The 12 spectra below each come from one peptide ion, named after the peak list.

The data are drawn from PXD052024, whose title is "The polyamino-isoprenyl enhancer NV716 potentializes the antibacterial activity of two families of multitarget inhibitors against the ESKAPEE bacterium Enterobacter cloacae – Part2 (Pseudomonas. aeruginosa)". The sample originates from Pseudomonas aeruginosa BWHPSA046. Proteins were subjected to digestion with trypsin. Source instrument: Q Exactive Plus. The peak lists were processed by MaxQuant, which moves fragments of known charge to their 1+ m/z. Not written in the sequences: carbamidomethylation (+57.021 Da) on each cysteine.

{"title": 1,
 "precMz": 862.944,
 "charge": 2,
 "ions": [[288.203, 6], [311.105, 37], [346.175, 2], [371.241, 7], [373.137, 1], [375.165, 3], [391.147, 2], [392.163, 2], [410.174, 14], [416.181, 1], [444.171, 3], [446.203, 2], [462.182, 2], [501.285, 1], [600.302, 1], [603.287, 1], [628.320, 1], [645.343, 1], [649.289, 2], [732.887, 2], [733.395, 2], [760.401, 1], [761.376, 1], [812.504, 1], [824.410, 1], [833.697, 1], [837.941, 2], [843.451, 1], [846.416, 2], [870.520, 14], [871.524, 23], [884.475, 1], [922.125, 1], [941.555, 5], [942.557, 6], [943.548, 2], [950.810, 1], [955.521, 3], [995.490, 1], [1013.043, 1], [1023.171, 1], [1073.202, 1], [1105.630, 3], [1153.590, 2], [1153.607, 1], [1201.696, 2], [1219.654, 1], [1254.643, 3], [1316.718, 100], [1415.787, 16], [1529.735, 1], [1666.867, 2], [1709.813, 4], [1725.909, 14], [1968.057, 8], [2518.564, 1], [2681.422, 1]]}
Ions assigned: {"311.105": "b2", "410.174": "b3", "870.520": "y8", "371.241": "y3", "942.557": "y9 M+1", "941.555": "y9", "375.165": "internal PNY", "446.203": "internal PNYA", "346.175": "b3-CH4SO", "392.163": "b3-H2O"}
Best match: YM[Oxidation]VPNYAPAAFIPVR
Certainty: probable
PTMs: oxidation on M2; Elemental formula: C82H121N19O20S; Protein: Succinylornithine transaminase/acetylornithine aminotransferase (aruC, O30508); Protein positions: 16-30; Organism: Pseudomonas aeruginosa; Observed mass: 1723.873 Da

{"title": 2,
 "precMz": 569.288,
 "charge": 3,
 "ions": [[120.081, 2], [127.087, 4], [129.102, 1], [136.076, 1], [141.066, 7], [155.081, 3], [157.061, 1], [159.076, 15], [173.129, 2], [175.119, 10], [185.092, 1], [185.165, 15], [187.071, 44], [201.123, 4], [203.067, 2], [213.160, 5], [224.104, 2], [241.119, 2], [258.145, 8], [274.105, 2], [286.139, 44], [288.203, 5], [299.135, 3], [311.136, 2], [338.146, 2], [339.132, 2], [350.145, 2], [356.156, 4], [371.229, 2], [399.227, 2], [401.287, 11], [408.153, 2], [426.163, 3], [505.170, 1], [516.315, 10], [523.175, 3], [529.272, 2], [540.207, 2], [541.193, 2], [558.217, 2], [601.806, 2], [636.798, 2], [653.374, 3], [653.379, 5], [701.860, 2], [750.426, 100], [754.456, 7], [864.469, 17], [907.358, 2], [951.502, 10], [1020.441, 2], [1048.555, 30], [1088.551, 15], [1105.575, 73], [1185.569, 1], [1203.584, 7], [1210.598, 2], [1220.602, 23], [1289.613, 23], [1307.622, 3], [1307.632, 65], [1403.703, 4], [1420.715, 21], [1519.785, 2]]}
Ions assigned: {"750.426": "y6", "1105.575": "y10", "1307.632": "y12", "286.139": "b3", "187.071": "b2", "1048.555": "y9", "1220.602": "y11", "1289.613": "y12-H2O", "1420.715": "y13", "864.469": "y7", "1088.551": "y10-NH3", "159.076": "a2", "185.165": "internal VI-CO", "401.287": "y3", "175.119": "y1", "951.502": "y8", "516.315": "y4", "258.145": "a3", "1203.584": "y11-NH3", "288.203": "y2", "213.160": "internal VI", "201.123": "internal IS", "127.087": "internal GP-CO", "1403.703": "y13-NH3", "356.156": "internal GPSN", "155.081": "internal GP", "653.374": "y5", "299.135": "internal PSN", "173.129": "internal IS-CO", "701.860": "y13-H2O²⁺", "399.227": "b4", "1519.785": "y14", "601.806": "y11-H2O²⁺", "203.067": "internal SD", "371.229": "a4", "350.145": "internal PHD", "185.092": "internal PS"}
Best match: GEVISDGPSNPHDILR
Certainty: secure
PTMs: none; Elemental formula: C72H116N22O26; Protein: DNA-directed RNA polymerase subunit beta' (rpoC, Q9HWC9); Protein positions: 1207-1222; Organism: Pseudomonas aeruginosa; Observed mass: 1704.842 Da

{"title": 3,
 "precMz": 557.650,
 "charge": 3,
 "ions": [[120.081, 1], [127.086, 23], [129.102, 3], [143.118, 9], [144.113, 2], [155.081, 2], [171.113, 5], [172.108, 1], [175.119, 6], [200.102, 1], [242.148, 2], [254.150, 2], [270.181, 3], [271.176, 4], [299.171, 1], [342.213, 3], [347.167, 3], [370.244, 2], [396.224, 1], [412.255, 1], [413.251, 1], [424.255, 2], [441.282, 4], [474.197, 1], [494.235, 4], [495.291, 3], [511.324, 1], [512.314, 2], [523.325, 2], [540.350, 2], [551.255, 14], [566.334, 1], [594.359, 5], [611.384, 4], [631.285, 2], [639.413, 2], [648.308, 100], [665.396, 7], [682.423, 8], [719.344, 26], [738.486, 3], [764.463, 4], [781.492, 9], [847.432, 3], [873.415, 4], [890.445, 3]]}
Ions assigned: {"143.118": "a2", "175.119": "y1", "171.113": "b2", "594.359": "b7-NH3", "441.282": "b5", "611.384": "b7", "242.148": "b3", "424.255": "b5-NH3", "370.244": "b4"}
Best match: AVAKALGLKCVEQQR
Certainty: probable
PTMs: only the fixed ones; Elemental formula: C71H127N23O21S; Observed mass: 1669.928 Da

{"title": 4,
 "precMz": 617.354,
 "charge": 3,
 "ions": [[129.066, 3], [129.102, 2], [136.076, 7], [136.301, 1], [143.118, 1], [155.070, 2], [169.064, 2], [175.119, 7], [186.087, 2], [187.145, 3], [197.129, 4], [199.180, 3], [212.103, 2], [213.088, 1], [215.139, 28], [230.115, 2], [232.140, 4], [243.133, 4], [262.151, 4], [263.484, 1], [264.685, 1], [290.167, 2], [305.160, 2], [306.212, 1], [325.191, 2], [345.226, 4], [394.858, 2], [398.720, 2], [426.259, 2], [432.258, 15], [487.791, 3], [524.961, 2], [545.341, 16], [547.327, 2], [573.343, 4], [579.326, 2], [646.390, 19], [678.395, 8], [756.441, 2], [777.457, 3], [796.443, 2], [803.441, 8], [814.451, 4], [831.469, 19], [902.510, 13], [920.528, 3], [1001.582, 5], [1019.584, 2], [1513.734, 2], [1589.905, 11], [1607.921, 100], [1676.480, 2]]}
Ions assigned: {"1607.921": "y15", "215.139": "a2", "646.390": "y6", "831.469": "y8", "545.341": "y5", "432.258": "y4", "902.510": "b8-H2O", "1589.905": "y15-H2O", "803.441": "b7-H2O", "678.395": "internal PIRPDV", "175.119": "y1", "1001.582": "b9-H2O", "243.133": "b2", "814.451": "y8-NH3", "345.226": "y3", "232.140": "y2", "920.528": "b8", "212.103": "internal QT-H2O", "1019.584": "b9", "756.441": "y7-H2O", "579.326": "internal PIRPD", "186.087": "internal GQ", "230.115": "internal QT", "213.088": "internal PD"}
Best match: ELPIRPDVVGQTLSLGR
Certainty: secure
PTMs: none; Elemental formula: C81H140N24O25; Protein: Bifunctional protein PyrR (pyrR, Q9X6W6); Protein positions: 131-147; Organism: Pseudomonas aeruginosa; Observed mass: 1849.040 Da

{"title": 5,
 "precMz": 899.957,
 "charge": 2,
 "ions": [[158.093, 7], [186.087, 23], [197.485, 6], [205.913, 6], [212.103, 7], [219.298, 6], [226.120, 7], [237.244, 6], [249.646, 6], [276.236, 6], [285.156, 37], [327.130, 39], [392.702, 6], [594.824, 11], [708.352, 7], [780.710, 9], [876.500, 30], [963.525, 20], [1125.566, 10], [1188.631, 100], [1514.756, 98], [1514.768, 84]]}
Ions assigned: {"1188.631": "y11", "1514.756": "y14", "327.130": "internal PND", "285.156": "b3", "876.500": "y8", "186.087": "b2", "963.525": "y9", "594.824": "y11²⁺", "158.093": "a2", "226.120": "internal PQ", "212.103": "internal PN"}
Best match: NAVPNDPQSPFVTSGIR
Certainty: probable
PTMs: none; Elemental formula: C78H123N23O26; Observed mass: 1797.899 Da

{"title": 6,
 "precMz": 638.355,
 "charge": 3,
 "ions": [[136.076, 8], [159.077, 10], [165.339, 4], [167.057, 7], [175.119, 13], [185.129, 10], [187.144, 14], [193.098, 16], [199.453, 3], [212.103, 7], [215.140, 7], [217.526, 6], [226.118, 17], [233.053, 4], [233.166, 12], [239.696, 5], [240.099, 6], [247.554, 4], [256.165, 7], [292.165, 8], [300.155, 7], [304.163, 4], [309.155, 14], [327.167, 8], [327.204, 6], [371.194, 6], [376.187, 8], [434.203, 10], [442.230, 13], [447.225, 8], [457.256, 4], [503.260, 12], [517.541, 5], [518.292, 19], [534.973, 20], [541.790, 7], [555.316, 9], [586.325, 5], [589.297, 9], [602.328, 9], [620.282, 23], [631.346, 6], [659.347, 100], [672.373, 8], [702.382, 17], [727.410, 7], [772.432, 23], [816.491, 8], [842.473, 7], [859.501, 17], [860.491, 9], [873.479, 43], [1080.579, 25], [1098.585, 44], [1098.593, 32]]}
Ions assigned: {"659.347": "y6", "873.479": "y8", "1098.593": "y10", "1080.579": "y10-H2O", "772.432": "y7", "226.118": "internal PQ", "702.382": "b7", "309.155": "internal PQT-H2O", "187.144": "internal TL-CO", "175.119": "y1", "503.260": "y4", "233.166": "a2", "185.129": "internal AL", "602.328": "y5", "327.167": "internal PQT", "376.187": "b3", "447.225": "b4", "215.140": "internal TL", "256.165": "internal ALA", "300.155": "internal DAL", "371.194": "internal DALA", "631.346": "b6", "327.204": "internal ALAA", "304.163": "y2"}
Best match: LFDALAAIPQTLGVAQER
Certainty: secure
PTMs: none; Elemental formula: C86H141N23O26; Protein: Ribosomal RNA large subunit methyltransferase K/L (rlmL, Q9HZG0); Protein positions: 485-502; Organism: Pseudomonas aeruginosa; Observed mass: 1912.043 Da

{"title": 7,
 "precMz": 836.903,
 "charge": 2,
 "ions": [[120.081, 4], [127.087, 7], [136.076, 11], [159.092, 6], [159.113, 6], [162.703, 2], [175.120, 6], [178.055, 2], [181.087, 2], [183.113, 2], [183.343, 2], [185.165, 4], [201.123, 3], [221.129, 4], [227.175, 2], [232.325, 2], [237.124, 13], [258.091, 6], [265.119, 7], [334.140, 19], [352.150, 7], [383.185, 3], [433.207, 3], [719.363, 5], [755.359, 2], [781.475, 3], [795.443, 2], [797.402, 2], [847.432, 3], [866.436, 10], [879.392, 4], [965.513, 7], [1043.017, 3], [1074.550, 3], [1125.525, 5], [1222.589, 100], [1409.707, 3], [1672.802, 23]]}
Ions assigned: {"1222.589": "y10", "1672.802": "precursor", "334.140": "b3-H2O", "237.124": "a2", "136.076": "immonium Y", "866.436": "y7", "265.119": "b2", "965.513": "y8", "352.150": "b3", "175.120": "y1", "258.091": "internal PC", "1125.525": "y9", "719.363": "y6", "120.081": "immonium F", "433.207": "b4-H2O"}
Best match: TYSVPCVFSSEQLR
Certainty: secure
PTMs: only the fixed ones; Elemental formula: C73H113N19O24S; Observed mass: 1671.791 Da

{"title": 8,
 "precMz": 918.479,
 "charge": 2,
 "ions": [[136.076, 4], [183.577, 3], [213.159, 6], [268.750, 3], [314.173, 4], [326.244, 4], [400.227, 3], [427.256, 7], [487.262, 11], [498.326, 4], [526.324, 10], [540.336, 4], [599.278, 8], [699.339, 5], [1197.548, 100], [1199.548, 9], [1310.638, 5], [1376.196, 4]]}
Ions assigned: {"1197.548": "y13", "487.262": "y5", "526.324": "b5", "599.278": "y13²⁺", "427.256": "internal LLAE", "213.159": "b2", "699.339": "y7", "1310.638": "y14", "314.173": "internal LAE", "498.326": "a5", "326.244": "b3", "400.227": "y4"}
Best match: VLLAELPGGEASPDSPGAR
Certainty: probable
PTMs: none; Elemental formula: C79H130N22O28; Observed mass: 1834.943 Da

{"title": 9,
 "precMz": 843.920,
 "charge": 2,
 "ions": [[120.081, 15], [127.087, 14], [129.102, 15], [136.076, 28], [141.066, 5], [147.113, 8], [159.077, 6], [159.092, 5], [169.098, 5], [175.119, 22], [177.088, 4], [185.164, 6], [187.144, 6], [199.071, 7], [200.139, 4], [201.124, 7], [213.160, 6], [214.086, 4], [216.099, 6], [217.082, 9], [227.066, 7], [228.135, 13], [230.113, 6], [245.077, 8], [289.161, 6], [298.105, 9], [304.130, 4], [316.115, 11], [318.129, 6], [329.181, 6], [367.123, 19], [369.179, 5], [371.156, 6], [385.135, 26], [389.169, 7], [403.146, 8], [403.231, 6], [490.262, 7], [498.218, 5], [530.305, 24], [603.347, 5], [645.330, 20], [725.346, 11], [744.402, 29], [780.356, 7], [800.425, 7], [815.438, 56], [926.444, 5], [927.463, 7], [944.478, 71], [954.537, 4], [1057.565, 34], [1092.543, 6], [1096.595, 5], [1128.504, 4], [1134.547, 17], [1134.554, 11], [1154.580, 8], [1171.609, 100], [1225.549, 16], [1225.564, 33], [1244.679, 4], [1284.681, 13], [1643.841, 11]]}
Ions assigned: {"1171.609": "y10", "944.478": "y8", "815.438": "y7", "1057.565": "y9", "744.402": "y6", "385.135": "b4-H2O", "530.305": "y4", "175.119": "y1", "645.330": "y5", "1284.681": "y11", "228.135": "internal IN", "316.115": "b3", "725.346": "b7-H2O", "217.082": "a2", "298.105": "b3-H2O", "1154.580": "y10-NH3", "403.146": "b4", "245.077": "b2", "227.066": "b2-H2O", "201.124": "internal SI", "159.077": "internal AS", "289.161": "y2", "498.218": "b5-H2O", "141.066": "internal AS-H2O", "200.139": "internal IN-CO"}
Best match: EDASINLEAVDQLNR
Certainty: secure
PTMs: none; Elemental formula: C69H115N21O28; Protein: Urease accessory protein UreG (ureG, Q9HUS0); Protein positions: 77-91; Organism: Pseudomonas aeruginosa; Observed mass: 1685.825 Da

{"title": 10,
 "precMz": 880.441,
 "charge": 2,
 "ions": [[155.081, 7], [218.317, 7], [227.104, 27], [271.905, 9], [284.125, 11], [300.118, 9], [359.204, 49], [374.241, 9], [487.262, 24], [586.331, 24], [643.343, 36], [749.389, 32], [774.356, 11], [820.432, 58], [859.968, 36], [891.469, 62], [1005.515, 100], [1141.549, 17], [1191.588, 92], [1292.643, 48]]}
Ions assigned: {"1005.515": "y9", "1191.588": "y10", "891.469": "y8", "820.432": "y7", "359.204": "y3", "1292.643": "y11", "749.389": "y6", "227.104": "internal PE", "487.262": "y4", "586.331": "y5", "284.125": "internal GPE", "155.081": "internal GP"}
Best match: AIGPETWNAAYVQPSR
Certainty: secure
PTMs: none; Elemental formula: C79H118N22O24; Protein: Glycine--tRNA ligase alpha subunit (glyQ, Q9I7B7); Protein positions: 50-65; Organism: Pseudomonas aeruginosa; Observed mass: 1758.867 Da

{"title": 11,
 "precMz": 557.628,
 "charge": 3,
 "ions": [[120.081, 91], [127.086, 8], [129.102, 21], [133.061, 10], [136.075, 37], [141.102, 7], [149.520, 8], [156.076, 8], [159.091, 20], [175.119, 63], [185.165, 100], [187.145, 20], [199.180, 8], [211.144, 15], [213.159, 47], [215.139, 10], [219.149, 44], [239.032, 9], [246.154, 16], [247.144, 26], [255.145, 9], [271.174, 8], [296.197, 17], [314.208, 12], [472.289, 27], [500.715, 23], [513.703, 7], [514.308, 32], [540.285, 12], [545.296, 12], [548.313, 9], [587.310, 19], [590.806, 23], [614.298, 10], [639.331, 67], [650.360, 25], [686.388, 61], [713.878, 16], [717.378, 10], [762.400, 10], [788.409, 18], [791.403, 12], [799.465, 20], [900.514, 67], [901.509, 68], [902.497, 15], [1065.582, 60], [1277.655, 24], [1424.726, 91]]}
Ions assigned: {"120.081": "immonium F", "1424.726": "y13", "639.331": "y12²⁺", "175.119": "y1", "1065.582": "y10", "219.149": "a2", "247.144": "b2", "1277.655": "y12", "590.806": "y11²⁺", "762.400": "y14²⁺"}
Best match: FVFPDGPGLRPTPDR
Certainty: probable
PTMs: none; Elemental formula: C77H115N21O21; Observed mass: 1669.862 Da

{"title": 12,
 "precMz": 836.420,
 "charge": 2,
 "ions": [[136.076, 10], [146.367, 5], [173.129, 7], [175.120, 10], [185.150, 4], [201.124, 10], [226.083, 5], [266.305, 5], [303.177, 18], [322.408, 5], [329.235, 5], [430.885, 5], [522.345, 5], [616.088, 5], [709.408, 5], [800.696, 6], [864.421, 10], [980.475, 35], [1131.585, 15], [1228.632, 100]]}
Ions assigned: {"1228.632": "y11", "303.177": "y2", "1131.585": "y10", "175.120": "y1", "864.421": "y7", "201.124": "b2", "173.129": "a2"}
Best match: SIENPPAVFTTPDQR
Certainty: probable
PTMs: none; Elemental formula: C73H114N20O25; Observed mass: 1670.825 Da